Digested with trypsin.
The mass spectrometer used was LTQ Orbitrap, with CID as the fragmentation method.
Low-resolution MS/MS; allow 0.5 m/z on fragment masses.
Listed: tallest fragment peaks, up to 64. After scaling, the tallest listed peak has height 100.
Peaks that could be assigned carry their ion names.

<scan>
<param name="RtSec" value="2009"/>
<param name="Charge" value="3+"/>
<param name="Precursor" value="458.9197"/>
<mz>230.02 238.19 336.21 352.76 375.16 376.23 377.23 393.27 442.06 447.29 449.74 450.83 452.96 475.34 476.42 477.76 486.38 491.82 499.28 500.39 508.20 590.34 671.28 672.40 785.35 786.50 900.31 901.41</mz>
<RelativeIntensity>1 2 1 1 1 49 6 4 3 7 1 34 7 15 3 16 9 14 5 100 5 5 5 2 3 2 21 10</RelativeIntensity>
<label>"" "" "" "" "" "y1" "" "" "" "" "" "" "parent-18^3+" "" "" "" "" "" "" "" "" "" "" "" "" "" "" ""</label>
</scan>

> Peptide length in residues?
Its length is 7 residues.

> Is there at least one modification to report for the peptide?
Yes; a TMT 6/10/11-plex tag on the N-terminus and a TMT 6/10/11-plex tag on K7.

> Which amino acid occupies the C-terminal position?
K, that is, lysine.

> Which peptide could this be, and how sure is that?
[TMT6plex]-FVDNMYK[TMT6plex]
How sure: 0.90

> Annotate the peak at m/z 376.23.
Peak m/z 376.23 -> y1: the last residue (K), charge 1+.

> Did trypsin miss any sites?
None present.

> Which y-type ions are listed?
y1.

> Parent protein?
G-patch domain and KOW motifs-containing protein (GPKOW, Q92917), residues 366 to 372.